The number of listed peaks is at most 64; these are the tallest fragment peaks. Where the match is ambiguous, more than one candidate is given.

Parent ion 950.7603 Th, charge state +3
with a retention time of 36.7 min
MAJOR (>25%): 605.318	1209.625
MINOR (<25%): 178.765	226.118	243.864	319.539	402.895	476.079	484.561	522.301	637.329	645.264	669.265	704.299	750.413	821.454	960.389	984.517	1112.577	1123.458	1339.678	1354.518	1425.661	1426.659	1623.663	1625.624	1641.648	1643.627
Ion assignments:
* 522.301 = y4
* 637.329 = y5 +D
* 750.413 = y6 +I
* 821.454 = y7 +A
* 984.517 = y8 +Y
* 1112.577 = y10 +GA
* 1209.625 = y11 +P
* 605.318 = y11(2+)
* 645.264 = b5
* 960.389 = b8 +PSM
* 1123.458 = b9 +Y
* 1641.648 = b15
* 669.265 = b12-NH3(2+)
* 226.118 = internal-PGA
Best hit: TYHENPSMYGSSASEPGAYAIDLFSR
Confidence: high, 90%
Other contenders: none in contention
PTMs: none | Chemical formula: C125H180N32O43S | Precursor error: -0.4 ppm | Backbone bonds with an ion: 10 of 25 | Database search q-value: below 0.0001 | From protein: Glycine/sarcosine N-methyltransferase (FEAC_15990, A0A0D8FTR3) | Location: 16-41 | Protein's organism: Ferrimicrobium acidiphilum | Residues the ladder does not order: T1-N5, P6-M8, G10-E15, G17-A18, L23-R26

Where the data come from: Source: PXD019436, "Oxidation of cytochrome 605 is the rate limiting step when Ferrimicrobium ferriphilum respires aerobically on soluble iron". The biological material was derived from Ferrimicrobium acidiphilum DSM 19497. The peptides come from proteins digested with trypsin. The fragmentation method was HCD, and the measurements were made on Orbitrap Fusion.